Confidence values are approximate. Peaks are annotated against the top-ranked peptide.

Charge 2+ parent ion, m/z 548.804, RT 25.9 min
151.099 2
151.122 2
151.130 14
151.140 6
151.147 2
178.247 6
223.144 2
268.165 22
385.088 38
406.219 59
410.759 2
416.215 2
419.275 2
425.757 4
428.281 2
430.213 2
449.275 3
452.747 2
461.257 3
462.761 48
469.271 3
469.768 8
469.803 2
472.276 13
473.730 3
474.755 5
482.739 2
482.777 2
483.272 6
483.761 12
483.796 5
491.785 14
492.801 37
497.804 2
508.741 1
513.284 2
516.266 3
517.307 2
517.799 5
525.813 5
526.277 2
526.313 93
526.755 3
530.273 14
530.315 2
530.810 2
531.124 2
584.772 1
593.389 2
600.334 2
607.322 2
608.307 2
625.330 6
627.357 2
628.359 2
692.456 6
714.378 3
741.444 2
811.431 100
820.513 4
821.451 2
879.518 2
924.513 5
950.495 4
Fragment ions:
* 472.276 = y4
* 600.334 = y5
* 714.378 = y6
* 811.431 = y7
* 406.219 = y7²⁺
* 924.513 = y8
* 462.761 = y8²⁺
* 513.284 = y9²⁺
* 625.330 = b6
* 821.451 = b8
* 950.495 = b9
* 268.165 = b3-H2O
* 607.322 = b6-H2O
* 608.307 = b6-NH3
Interpretation: ATLPNQPVEK
Estimated probability: 99%
Other possibilities: none in contention
Formula: C48H81N13O16
Protein match: Fanconi anemia group I protein (FANCI, Q9NVI1)
Species: Homo sapiens
Observed mass: 1095.593 Da
Order not shown by the fragments: P7-V8

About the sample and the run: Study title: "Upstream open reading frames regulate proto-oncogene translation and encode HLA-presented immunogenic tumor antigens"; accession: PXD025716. Species sampled: Homo sapiens. Sample details: material: CD34-enriched hematopoietic progenitor cells from mobilized blood; clinical group: benign (no hematological malignancy); extract: HLA class I peptides (W6/32 immunoaffinity); method: nano-LC-MS/MS, Orbitrap Fusion Lumos, CID, positive. Digestion enzyme: none used. Tandem mass spectra were obtained by CID.